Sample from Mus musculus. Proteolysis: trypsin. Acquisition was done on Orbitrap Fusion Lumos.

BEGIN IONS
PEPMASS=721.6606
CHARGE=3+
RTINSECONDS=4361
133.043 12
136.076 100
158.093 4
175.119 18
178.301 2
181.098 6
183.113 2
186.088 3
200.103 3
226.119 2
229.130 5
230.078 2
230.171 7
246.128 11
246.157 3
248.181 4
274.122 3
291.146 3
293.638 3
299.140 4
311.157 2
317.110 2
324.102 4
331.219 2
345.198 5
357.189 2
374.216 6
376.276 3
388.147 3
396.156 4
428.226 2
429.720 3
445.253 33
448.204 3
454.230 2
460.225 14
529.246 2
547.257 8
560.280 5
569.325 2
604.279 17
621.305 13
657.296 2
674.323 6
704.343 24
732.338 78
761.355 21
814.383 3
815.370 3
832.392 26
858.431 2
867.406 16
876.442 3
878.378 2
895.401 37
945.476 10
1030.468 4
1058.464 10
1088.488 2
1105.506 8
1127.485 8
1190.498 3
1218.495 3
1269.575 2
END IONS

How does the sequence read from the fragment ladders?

With a charge of 3+, the precursor at m/z 721.6606 amounts to 2161.960 Da as a neutral molecule.

y ions: C-terminus first, starting mass water plus a proton (19.018):
y1 175.119: +156.101 = R
y2 246.157: +71.038 = A
y(n) 374.216: +128.059 = a gap that may be Q, or A + G (this step gives no order)
y(n) 445.253: +71.037 = A
y(n) 560.280: +115.027 = D
y(n) 674.323: +114.043 = N
y(n) 761.355: +87.032 = S
y(n) 832.392: +71.037 = A
y(n) 945.476: +113.084 = L/I
y(n) 1105.506: +160.030 = C(+57.02)
What is left from the last y ion to MH+: 1057.46 = residues left unassigned

Reading from the N-terminal end, the b series starts at a proton (1.007):
b1 345.198: +344.191 = D with the terminal +229.16
b2 460.225: +115.027 = D
b3 547.257: +87.032 = S
b4 604.279: +57.022 = G
b5 732.338: +128.059 = Q
b6 895.401: +163.063 = Y
b7 1058.464: +163.063 = Y
b8 1218.495: +160.031 = C(+57.02)

The steps fix (tmt)-DDSGQYYC(cam)LASNDA<128.059>AR, where a mass stands for residues that they leave open. L = Leu or Ile.

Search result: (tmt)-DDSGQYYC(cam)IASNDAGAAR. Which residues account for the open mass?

128.059 Da is GA, whose residues add up to 128.059.
Calculated mass 2161.954 Da; observed 2161.960 Da.

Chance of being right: 0.99
Fragment ions:
y1: 175.119
y2: 246.157
y4: 374.216
y5: 445.253
y6: 560.280
y7: 674.323
y8: 761.355
y9: 832.392
y10: 945.476
y11: 1105.506
b1: 345.198
b2: 460.225
b3: 547.257
b4: 604.279
b5: 732.338
b6: 895.401
b7: 1058.464
b8: 1218.495
y1-NH3: 158.093
y2-NH3: 229.130
y4-NH3: 357.189
y5-NH3: 428.226
y7-NH3: 657.296
y9-H2O: 814.383
y9-NH3: 815.370
y11-NH3: 1088.488
b3-H2O: 529.246
b6-NH3: 878.378
a5: 704.343
a6: 867.406
a7: 1030.468
a8: 1190.498
internal GQ: 186.088
internal AGA: 200.103
internal ND: 230.078
internal C(cam)I-CO: 246.128
internal C(cam)I: 274.122
internal SND: 317.110
internal YC(cam): 324.102
internal DSGQ: 388.147
immonium C(cam): 133.043
immonium Y: 136.076
cleaved tag: 230.171